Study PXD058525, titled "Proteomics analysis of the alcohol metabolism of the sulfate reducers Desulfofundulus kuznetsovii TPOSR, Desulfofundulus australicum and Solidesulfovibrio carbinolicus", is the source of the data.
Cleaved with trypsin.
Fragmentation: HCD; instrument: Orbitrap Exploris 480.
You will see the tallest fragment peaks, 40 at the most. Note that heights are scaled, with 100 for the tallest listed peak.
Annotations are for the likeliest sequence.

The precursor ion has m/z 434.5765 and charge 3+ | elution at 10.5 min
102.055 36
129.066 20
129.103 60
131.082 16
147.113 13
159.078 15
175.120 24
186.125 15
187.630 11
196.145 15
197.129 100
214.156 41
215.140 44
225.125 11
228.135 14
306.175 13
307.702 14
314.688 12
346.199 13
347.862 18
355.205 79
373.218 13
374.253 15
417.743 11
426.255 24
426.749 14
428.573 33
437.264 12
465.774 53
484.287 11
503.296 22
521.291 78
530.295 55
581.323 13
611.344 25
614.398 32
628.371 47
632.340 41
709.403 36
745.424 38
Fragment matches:
175.120 y1
374.253 y3
187.630 y3^2
503.296 y4
632.340 y5
745.424 y6
373.218 y6^2
437.264 y7^2
465.774 y8^2
530.295 y9^2
521.291 y9-18^2
225.125 b2-18
102.055 a1
215.140 a2
428.573 p-18^3
186.125 GK internal
Sequence: EIEGKIEEAKR
Confidence in the match: 99%
Could also be: none close
Modifications: none; Formula: C55H96N16O20; Calculated mass: 1300.6987 Da; Explained intensity: 43%; Protein: Polysaccharide biosynthesis protein (C3Y92_18940, A0A4P6HPH4); Observed mass: 1300.708 Da; Residues the ladder does not order: E1-I2, A9-K10